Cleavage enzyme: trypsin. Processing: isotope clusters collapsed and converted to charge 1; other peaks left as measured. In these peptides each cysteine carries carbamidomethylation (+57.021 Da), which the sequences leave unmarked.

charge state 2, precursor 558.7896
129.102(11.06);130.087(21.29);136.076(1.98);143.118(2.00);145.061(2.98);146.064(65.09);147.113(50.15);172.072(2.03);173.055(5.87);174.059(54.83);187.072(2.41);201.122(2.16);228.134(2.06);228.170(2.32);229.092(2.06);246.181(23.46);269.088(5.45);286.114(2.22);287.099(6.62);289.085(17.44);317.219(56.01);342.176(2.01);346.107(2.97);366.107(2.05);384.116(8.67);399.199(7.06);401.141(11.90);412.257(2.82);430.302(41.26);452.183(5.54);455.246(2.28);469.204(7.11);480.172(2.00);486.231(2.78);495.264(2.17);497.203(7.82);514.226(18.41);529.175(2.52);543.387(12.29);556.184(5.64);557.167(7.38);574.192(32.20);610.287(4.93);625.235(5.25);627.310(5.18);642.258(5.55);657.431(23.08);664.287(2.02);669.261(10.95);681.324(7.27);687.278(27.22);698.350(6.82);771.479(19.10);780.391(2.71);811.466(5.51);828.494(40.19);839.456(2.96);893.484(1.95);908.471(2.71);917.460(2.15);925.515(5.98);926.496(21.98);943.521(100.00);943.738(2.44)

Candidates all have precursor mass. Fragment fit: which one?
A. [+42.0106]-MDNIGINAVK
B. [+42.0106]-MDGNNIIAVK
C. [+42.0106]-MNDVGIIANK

B

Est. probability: 99%
Interpreted peaks: y1-H2O 129.102 | y1-NH3 130.087 | int. DG-CO 145.061 | a1 146.064 | y1 147.113 | int. GN 172.072 | int. DG 173.055 | b1 174.059 | int. NI 228.134 | y2-H2O 228.170 | int. NN 229.092 | y2 246.181 | int. GNN 286.114 | int. DGN 287.099 | b2 289.085 | y3 317.219 | int. NNI 342.176 | b3 346.107 | int. GNNI 399.199 | int. DGNN 401.141 | int. NIIA 412.257 | y4 430.302 | y5 543.387 | b5-H2O 556.184 | b5-NH3 557.167 | b5 574.192 | y6 657.431 | b6-H2O 669.261 | b6 687.278 | y7 771.479 | y8-NH3 811.466 | y8 828.494 | y9-H2O 925.515 | y9-NH3 926.496 | y9 943.521